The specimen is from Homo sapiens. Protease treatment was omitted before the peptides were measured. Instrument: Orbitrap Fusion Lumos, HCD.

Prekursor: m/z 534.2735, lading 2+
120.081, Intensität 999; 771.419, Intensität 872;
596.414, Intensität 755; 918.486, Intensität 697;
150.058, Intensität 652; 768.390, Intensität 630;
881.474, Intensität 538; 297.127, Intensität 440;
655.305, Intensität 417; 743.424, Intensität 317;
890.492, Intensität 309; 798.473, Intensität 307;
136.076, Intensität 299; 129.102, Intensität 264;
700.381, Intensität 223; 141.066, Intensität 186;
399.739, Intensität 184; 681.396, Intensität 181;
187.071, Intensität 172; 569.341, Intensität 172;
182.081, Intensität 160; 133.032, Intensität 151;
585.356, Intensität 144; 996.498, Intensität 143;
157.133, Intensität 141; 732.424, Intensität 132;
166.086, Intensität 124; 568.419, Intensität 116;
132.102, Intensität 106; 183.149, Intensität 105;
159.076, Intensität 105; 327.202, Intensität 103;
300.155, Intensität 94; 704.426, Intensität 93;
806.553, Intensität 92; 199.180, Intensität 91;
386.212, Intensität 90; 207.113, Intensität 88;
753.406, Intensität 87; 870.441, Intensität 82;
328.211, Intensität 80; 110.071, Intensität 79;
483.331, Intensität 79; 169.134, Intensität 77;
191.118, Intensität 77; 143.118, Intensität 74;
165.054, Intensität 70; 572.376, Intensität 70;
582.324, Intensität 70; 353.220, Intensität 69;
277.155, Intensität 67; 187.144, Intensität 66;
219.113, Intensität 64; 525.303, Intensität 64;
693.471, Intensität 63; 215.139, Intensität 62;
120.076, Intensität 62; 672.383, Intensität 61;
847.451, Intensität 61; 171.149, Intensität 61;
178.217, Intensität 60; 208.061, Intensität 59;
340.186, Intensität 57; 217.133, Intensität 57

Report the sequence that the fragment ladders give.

The precursor's neutral mass is 1066.532 Da, given m/z 534.2735 and charge 2+.

The y series goes from the C-terminus, and its starting value is water plus a proton (19.018):
y1 150.058: +131.040 = M
y2 297.127: +147.069 = F
y? 655.305: +358.178 = a gap, not read here
y? 768.390: +113.085 = L/I
y? 881.474: +113.084 = L/I
y? 996.498: +115.024 = D
What remains between the final y ion and the whole peptide (MH+)? 71.04 = A

Reading the b ions from the N-terminus, with a proton (1.007) as the start:
b? 187.071: +186.064 = maybe W, or A + D, or E + G; order not shown
b? 300.155: +113.084 = L/I
b? 569.341: +269.186 = maybe L/I + R; order not shown
b? 700.381: +131.040 = M
b? 771.419: +71.038 = A
b? 918.486: +147.067 = F
Remaining mass between the last b ion and MH+ - H2O: 131.04 = M

Between the cleavages of b 569.341 and y 655.305, by the precursor mass: 156.10 = R

The match is ADLIRMAFM (calculated mass 1066.530 Da). The mass differences alone cannot distinguish L from I.

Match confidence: high
Interpreted peaks:
m/z 120.081: Imm-F
m/z 150.058: y1
m/z 159.076: a2
m/z 187.071: b2
m/z 191.118: AF-CO internal
m/z 219.113: AF internal
m/z 297.127: y2
m/z 300.155: b3
m/z 386.212: b7²⁺
m/z 569.341: b5
m/z 655.305: y5
m/z 672.383: a6
m/z 700.381: b6
m/z 743.424: a7
m/z 753.406: b7-H2O
m/z 768.390: y6
m/z 771.419: b7
m/z 881.474: y7
m/z 890.492: a8
m/z 918.486: b8
m/z 996.498: y8